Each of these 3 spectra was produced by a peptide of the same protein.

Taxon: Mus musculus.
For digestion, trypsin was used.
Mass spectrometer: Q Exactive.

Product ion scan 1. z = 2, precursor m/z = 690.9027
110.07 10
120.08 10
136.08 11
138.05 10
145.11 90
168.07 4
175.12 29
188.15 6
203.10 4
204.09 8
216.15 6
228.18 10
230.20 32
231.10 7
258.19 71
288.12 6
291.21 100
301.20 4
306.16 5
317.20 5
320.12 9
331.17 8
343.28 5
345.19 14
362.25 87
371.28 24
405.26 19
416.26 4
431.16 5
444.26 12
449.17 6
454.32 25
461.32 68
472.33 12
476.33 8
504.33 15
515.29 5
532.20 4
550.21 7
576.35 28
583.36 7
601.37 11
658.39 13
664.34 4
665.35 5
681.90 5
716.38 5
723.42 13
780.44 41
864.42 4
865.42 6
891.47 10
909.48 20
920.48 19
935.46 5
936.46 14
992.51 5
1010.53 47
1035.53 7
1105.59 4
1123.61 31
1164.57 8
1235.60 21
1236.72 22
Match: (itraq4)-IITEGFDVAK(itraq4)
Match confidence: 99%
Fragment ions:
110.07 10 n/a
120.08 10 F immonium
136.08 11 n/a
138.05 10 n/a
145.11 90 tag ion
168.07 4 n/a
175.12 29 n/a
188.15 6 n/a
203.10 4 TE-CO internal
204.09 8 n/a
216.15 6 n/a
228.18 10 n/a
230.20 32 a1
231.10 7 TE internal
258.19 71 b1
288.12 6 TEG internal
291.21 100 y1
301.20 4 n/a
306.16 5 n/a
317.20 5 n/a
320.12 9 GFD internal
331.17 8 n/a
343.28 5 a2
345.19 14 n/a
362.25 87 y2
371.28 24 b2
405.26 19 n/a
416.26 4 n/a
431.16 5 n/a
444.26 12 n/a
449.17 6 EGFD internal
454.32 25 b3-H2O
461.32 68 y3
472.33 12 b3
476.33 8 n/a
504.33 15 n/a
515.29 5 n/a
532.20 4 n/a
550.21 7 n/a
576.35 28 y4
583.36 7 b4-H2O
601.37 11 b4
658.39 13 b5
664.34 4 n/a
665.35 5 n/a
681.90 5 parent-H2O++
716.38 5 n/a
723.42 13 y5
780.44 41 y6
864.42 4 n/a
865.42 6 n/a
891.47 10 y7-H2O
909.48 20 y7
920.48 19 b7
935.46 5 n/a
936.46 14 n/a
992.51 5 y8-H2O
1010.53 47 y8
1035.53 7 n/a
1105.59 4 y9-H2O
1123.61 31 y9
1164.57 8 n/a
1235.60 21 n/a
1236.72 22 n/a

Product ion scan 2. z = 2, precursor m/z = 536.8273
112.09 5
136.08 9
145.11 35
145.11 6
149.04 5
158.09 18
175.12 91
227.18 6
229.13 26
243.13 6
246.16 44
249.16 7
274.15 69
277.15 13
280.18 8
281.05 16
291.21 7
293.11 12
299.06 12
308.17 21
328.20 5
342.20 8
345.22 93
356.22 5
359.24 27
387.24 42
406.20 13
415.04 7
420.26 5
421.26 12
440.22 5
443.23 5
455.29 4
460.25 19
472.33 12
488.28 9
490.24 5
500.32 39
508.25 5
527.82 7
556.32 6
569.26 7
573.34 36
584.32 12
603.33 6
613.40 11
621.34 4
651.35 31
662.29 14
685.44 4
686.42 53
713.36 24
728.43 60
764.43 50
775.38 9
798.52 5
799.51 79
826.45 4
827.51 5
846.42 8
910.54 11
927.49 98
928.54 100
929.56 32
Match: (itraq4)-EILLDVAR
Match confidence: 99%
Fragment ions:
112.09 5 R-NH3 immonium
136.08 9 n/a
145.11 35 tag ion
145.11 6 n/a
149.04 5 n/a
158.09 18 y1-NH3
175.12 91 y1
227.18 6 IL internal
229.13 26 y2-NH3
243.13 6 n/a
246.16 44 y2
249.16 7 n/a
274.15 69 b1
277.15 13 n/a
280.18 8 n/a
281.05 16 n/a
291.21 7 n/a
293.11 12 n/a
299.06 12 n/a
308.17 21 n/a
328.20 5 y3-NH3
342.20 8 LLD internal
345.22 93 y3
356.22 5 n/a
359.24 27 a2
387.24 42 b2
406.20 13 n/a
415.04 7 n/a
420.26 5 n/a
421.26 12 n/a
440.22 5 n/a
443.23 5 y4-NH3
455.29 4 ILLD internal
460.25 19 y4
472.33 12 a3
488.28 9 n/a
490.24 5 n/a
500.32 39 b3
508.25 5 n/a
527.82 7 parent-H2O++
556.32 6 n/a
569.26 7 n/a
573.34 36 y5
584.32 12 n/a
603.33 6 n/a
613.40 11 b4
621.34 4 n/a
651.35 31 n/a
662.29 14 n/a
685.44 4 n/a
686.42 53 y6
713.36 24 n/a
728.43 60 b5
764.43 50 n/a
775.38 9 n/a
798.52 5 n/a
799.51 79 y7
826.45 4 n/a
827.51 5 n/a
846.42 8 n/a
910.54 11 n/a
927.49 98 n/a
928.54 100 n/a
929.56 32 n/a

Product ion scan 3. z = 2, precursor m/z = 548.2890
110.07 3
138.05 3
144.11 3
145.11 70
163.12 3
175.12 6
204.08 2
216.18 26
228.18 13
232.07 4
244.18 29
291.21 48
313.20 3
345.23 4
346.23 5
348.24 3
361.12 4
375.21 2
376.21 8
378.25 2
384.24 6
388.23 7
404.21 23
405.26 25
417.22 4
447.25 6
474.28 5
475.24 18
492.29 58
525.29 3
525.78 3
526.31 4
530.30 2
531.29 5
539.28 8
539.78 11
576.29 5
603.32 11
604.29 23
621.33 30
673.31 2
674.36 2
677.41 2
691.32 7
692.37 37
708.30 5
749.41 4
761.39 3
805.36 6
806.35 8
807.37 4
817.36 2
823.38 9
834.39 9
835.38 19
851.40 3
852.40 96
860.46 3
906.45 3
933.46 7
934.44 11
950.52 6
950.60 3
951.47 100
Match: (itraq4)-VC(cam)AESNK(itraq4)
Match confidence: 99%
Fragment ions:
110.07 3 n/a
138.05 3 n/a
144.11 3 n/a
145.11 70 tag ion
163.12 3 n/a
175.12 6 n/a
204.08 2 C(cam)A-CO internal
216.18 26 a1
228.18 13 n/a
232.07 4 C(cam)A internal
244.18 29 b1
291.21 48 y1
313.20 3 n/a
345.23 4 n/a
346.23 5 n/a
348.24 3 n/a
361.12 4 C(cam)AE internal
375.21 2 n/a
376.21 8 a2
378.25 2 n/a
384.24 6 n/a
388.23 7 y2-NH3
404.21 23 b2
405.26 25 y2
417.22 4 n/a
447.25 6 a3
474.28 5 y3-H2O
475.24 18 b3
492.29 58 y3
525.29 3 n/a
525.78 3 n/a
526.31 4 n/a
530.30 2 n/a
531.29 5 n/a
539.28 8 parent-H2O++
539.78 11 parent-NH3++
576.29 5 a4
603.32 11 y4-H2O
604.29 23 b4
621.33 30 y4
673.31 2 b5-H2O
674.36 2 y5-H2O
677.41 2 n/a
691.32 7 b5
692.37 37 y5
708.30 5 n/a
749.41 4 n/a
761.39 3 n/a
805.36 6 b6
806.35 8 n/a
807.37 4 n/a
817.36 2 n/a
823.38 9 n/a
834.39 9 y6-H2O
835.38 19 y6-NH3
851.40 3 n/a
852.40 96 y6
860.46 3 n/a
906.45 3 n/a
933.46 7 n/a
934.44 11 n/a
950.52 6 n/a
950.60 3 n/a
951.47 100 n/a

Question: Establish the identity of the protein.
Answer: T-complex protein 1 subunit zeta-2 (Cct6b, Q61390).

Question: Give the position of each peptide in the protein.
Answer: IITEGFDVAK (118-127), EILLDVAR (146-153), VCAESNK (281-287).

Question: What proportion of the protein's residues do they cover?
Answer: Covered: 25 of 531 residues = 5%.